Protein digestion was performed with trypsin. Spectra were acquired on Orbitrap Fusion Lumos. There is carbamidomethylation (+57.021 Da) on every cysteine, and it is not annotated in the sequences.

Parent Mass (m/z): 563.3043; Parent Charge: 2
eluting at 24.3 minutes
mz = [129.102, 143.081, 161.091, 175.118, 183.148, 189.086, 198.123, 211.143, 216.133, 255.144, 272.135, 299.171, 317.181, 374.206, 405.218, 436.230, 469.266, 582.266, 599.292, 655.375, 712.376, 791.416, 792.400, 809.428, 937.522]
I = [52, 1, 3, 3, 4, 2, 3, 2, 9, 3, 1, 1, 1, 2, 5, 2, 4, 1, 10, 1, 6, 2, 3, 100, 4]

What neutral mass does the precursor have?
1124.594 Da; that is (m/z − 1.00728) times 2.

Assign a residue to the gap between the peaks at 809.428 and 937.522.
Peak-to-peak difference 128.094; matches lysine (K), residue mass 128.095.

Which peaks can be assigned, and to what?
[(161.091, "a2+"), (175.118, "y1+"), (183.148, "PI-CO internal"), (189.086, "b2+"), (198.123, "SK-H2O internal"), (211.143, "PI internal"), (216.133, "SK internal"), (272.135, "y2-NH3+"), (299.171, "b3-H2O+"), (317.181, "b3+"), (374.206, "PIY internal"), (405.218, "y6++"), (436.230, "y3+"), (469.266, "y7++"), (582.266, "y4-NH3+"), (599.292, "y4+"), (712.376, "y5+"), (792.400, "y6-NH3+"), (809.428, "y6+"), (937.522, "y7+")]

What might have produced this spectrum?
TSKPIYFNR
ID confidence: 0.99

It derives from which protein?
Hypothetical lipoprotein (Fjoh_0069, A5FNV5), residues 149 to 157.